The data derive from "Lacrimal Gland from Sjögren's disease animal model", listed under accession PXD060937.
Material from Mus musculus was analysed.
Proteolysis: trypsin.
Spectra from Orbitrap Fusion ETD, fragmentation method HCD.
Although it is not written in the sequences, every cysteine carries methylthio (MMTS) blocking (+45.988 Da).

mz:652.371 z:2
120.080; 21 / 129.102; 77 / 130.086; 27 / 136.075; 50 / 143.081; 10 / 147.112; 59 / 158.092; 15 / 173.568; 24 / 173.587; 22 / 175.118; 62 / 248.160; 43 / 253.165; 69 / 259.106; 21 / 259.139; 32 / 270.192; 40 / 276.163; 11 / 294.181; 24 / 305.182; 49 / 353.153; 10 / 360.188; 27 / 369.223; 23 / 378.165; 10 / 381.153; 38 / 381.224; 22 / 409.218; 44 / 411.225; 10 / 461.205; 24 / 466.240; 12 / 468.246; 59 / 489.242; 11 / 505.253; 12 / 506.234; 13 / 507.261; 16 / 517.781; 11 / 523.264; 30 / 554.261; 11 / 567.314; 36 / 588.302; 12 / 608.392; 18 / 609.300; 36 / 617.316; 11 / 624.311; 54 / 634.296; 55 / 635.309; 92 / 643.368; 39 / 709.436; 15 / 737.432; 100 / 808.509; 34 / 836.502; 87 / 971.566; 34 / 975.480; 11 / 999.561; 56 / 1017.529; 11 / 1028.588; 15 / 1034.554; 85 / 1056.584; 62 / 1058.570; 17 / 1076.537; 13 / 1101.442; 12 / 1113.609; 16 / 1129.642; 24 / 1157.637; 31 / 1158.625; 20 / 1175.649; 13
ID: LRPVAAEVYGTK
How sure: 99%
Alternatives: none
Monoisotopic mass: 1302.7296 Da; Share of listed intensity explained: 57%; Bond coverage: 7 of 11; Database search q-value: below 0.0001; Source protein: Lactotransferrin (Ltf, P08071); Residues the ladder does not order: L1-R2, P3-A6
Peak labels: 147.112 -> y1 | 248.160 -> y2 | 305.182 -> y3 | 468.246 -> y4 | 567.314 -> y5 | 1034.554 -> y10 | 517.781 -> y10++ | 270.192 -> b2 | 608.392 -> b6 | 737.432 -> b7 | 369.223 -> b7++ | 836.502 -> b8 | 999.561 -> b9 | 1056.584 -> b10 | 1157.637 -> b11 | 129.102 -> y1-H2O | 130.086 -> y1-NH3 | 1017.529 -> y10-NH3 | 253.165 -> b2-NH3 | 709.436 -> a7 | 808.509 -> a8 | 971.566 -> a9 | 1028.588 -> a10 | 1129.642 -> a11 | 643.368 -> precursor-H2O++ | 143.081 -> AA internal | 136.075 -> immonium Y